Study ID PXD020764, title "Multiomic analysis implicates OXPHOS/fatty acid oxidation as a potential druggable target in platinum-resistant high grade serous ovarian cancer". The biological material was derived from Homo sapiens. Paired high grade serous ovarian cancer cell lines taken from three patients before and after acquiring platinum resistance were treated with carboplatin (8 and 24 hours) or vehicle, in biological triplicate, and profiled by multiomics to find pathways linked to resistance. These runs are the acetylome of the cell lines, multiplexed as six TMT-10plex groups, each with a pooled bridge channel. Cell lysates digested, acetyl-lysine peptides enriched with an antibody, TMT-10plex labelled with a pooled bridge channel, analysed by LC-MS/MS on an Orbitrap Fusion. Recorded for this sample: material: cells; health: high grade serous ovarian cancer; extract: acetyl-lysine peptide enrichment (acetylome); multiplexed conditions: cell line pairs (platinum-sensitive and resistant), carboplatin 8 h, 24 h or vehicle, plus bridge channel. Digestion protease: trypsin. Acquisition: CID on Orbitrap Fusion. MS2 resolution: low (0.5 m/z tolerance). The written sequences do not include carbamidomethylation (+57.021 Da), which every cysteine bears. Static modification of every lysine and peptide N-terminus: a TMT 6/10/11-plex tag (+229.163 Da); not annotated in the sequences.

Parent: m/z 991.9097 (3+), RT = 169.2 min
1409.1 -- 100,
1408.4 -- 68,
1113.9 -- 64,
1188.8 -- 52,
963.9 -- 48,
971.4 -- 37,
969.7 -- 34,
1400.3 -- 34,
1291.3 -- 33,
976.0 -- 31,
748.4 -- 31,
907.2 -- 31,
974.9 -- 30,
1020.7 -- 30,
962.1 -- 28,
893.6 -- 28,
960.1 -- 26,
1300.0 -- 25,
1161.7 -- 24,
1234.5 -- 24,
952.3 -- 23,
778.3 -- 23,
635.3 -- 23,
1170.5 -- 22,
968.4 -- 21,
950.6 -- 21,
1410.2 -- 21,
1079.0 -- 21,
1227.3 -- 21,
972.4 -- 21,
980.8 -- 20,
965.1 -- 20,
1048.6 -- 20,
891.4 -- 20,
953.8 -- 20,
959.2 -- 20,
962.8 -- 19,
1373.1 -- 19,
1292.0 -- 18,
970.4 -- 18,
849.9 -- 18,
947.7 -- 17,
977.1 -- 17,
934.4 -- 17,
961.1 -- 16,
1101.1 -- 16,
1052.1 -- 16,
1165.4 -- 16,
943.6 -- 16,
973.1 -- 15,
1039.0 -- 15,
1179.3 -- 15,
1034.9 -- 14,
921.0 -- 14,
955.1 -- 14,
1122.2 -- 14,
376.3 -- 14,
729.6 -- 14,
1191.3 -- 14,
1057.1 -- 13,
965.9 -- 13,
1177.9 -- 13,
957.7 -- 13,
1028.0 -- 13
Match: YQNIWNINLQLRPSLITGIMK
Confidence: secure, 99%
Calculated mass: 2972.7039 Da | Matched intensity: 38% | Protein match: Glutathione S-transferase kappa 1 (GSTK1, Q9Y2Q3) | Position in protein: 29-49 | Protein's organism: Homo sapiens | Order taken from the database: L9-Q10, L11-R12, P13-L15, T17-G18
Peak identities:
mz,ion
376.3,y1
635.3,b3
729.6,y11^2
748.4,b4
778.3,y5
849.9,y13^2
891.4,y6
893.6,b12^2
907.2,y14^2
934.4,b5
963.9,y15^2
1020.7,y16^2
1048.6,b6
1113.9,y17^2
1161.7,b7
1170.5,y18^2
1177.9,b18^2
1188.8,y9
1227.3,y19^2
1234.5,b19^2
1291.3,y20^2
1300.0,b20^2